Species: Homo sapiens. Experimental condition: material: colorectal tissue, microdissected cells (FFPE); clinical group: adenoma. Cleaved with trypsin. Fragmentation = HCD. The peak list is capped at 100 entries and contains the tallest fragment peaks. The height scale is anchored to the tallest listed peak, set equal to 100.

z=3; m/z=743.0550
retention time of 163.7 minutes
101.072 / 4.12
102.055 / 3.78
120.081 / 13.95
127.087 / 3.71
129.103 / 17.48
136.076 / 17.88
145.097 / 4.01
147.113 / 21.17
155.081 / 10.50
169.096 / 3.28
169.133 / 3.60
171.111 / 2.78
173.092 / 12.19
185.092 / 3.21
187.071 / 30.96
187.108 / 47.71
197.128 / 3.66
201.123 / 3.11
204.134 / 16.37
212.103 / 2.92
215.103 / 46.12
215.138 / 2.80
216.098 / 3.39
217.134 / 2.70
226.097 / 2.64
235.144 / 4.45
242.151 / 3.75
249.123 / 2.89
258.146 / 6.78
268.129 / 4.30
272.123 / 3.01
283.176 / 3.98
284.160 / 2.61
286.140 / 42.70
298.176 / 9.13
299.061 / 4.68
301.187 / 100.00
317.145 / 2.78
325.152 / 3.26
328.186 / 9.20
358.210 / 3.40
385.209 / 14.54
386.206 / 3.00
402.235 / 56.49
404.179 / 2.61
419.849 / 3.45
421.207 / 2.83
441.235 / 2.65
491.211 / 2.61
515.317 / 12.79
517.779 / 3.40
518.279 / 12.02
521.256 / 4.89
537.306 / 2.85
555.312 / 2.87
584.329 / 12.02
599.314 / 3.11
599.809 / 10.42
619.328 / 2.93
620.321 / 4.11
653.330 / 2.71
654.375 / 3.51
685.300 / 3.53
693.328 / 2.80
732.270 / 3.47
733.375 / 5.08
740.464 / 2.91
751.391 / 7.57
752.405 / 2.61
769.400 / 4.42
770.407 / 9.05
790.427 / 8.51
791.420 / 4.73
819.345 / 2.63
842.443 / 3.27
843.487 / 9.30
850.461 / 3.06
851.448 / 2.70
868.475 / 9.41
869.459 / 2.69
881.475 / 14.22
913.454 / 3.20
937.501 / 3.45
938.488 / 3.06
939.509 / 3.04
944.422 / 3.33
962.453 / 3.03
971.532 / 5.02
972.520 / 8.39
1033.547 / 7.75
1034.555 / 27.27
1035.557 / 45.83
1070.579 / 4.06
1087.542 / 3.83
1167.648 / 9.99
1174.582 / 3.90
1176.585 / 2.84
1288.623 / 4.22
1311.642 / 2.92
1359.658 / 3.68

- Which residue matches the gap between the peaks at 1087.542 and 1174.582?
  Observed difference: 87.040. Matching residue: serine (S). Residue mass: 87.032.

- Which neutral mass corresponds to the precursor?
  The expression (m/z − 1.00728) × 3 evaluates to 2226.143 Da.

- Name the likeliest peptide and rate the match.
  #1 DVLGPSTVVANSDESQLLTPGK, high

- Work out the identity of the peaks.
  y1 147.11
y2 204.13
y3 301.19
y4 402.24
y5 515.32
y8 843.49
y9 972.52
y10 1087.54
y11 1174.58
y12 1288.62
y13 1359.66
b2 215.10
b3 328.19
b4 385.21
b8 769.40
b9 868.48
b10 939.51
y1-H2O 129.10
y3-H2O 283.18
y3-NH3 284.16
y15-H2O++ 770.41
y18-NH3++ 913.45
b8-H2O 751.39
b9-H2O 850.46
b11-H2O 1035.56
a2 187.11
int(GP-CO) 127.09
int(GP) 155.08
int(LG) 171.11
int(PS) 185.09
int(LT-H2O) 197.13
int(TV) 201.12
int(LT) 215.14
int(SQ) 216.10
int(QL) 242.15
int(PST-H2O) 268.13
int(PST) 286.14
int(PSTVVA) 555.31
immonium Q 101.07
immonium E 102.06

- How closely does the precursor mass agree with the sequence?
  The expected m/z is 743.0533, making the error +2.3 ppm.

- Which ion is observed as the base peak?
  At m/z 301.187: y3, corresponding to the last 3 residues (PGK), charge 1+.

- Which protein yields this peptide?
  Oxysterol-binding protein-related protein 8 (OSBPL8, Q9BZF1), residues 21 to 42.

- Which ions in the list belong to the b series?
  b2, b3, b4, b8, b9 and b10.